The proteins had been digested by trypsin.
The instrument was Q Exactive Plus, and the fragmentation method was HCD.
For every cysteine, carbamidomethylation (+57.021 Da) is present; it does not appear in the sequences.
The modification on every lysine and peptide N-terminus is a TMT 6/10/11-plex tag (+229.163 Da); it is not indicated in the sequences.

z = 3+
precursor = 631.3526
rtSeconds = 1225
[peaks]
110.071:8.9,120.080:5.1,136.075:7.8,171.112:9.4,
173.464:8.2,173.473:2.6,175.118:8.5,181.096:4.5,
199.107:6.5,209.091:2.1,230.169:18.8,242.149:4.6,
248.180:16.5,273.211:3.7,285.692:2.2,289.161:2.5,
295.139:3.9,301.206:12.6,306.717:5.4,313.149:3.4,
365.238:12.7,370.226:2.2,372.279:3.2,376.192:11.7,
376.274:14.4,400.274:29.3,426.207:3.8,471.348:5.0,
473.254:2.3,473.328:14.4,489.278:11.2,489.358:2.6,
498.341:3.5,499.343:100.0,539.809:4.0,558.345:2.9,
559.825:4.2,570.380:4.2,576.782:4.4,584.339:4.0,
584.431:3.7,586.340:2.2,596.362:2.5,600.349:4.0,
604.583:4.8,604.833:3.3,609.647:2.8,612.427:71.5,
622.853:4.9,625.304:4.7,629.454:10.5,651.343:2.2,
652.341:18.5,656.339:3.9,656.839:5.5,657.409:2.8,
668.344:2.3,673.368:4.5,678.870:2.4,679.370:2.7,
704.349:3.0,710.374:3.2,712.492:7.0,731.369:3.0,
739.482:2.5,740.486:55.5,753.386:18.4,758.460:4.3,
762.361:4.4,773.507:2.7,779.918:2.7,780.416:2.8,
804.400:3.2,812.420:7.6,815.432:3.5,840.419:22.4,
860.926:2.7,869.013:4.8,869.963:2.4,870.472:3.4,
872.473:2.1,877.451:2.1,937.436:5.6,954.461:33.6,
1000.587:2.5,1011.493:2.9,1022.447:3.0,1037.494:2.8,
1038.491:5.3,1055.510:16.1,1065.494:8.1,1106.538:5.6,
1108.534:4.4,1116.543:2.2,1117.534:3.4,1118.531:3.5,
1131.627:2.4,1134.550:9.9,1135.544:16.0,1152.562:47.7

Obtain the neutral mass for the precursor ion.
1891.036 Da, from (m/z − 1.00728) × 3.

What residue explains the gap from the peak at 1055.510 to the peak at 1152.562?
Subtraction gives 97.052, which matches the residue mass of proline (P) (97.053).

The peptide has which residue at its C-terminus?
Arginine (R).

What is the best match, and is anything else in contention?
1) AVVLQPTNSTYLSNR, probability 99%

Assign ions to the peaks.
{"499.343": "b3+", "612.427": "b4+", "740.486": "b5+", "1152.562": "y10+", "954.461": "y8+", "400.274": "b2+", "840.419": "y7+", "230.169": "intact tag", "652.341": "y5+", "753.386": "y6+", "1055.510": "y9+", "1135.544": "y10-NH3+", "301.206": "b1+", "376.192": "y3+", "489.278": "y4+", "1134.550": "y10-H2O+", "171.112": "int. PT-CO", "175.118": "y1+", "136.075": "imm Y", "712.492": "a5+", "199.107": "int. PT", "937.436": "y8-NH3+", "1038.491": "y9-NH3+", "471.348": "a3+", "242.149": "int. LQ", "181.096": "int. PT-H2O", "576.782": "y10++", "295.139": "int. PTN-H2O", "273.211": "a1+", "584.431": "a4+", "313.149": "int. PTN", "372.279": "a2+", "1037.494": "y9-H2O+", "289.161": "y2+"}

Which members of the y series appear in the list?
y1, y2, y3, y4, y5, y6, y7, y8, y9 and y10.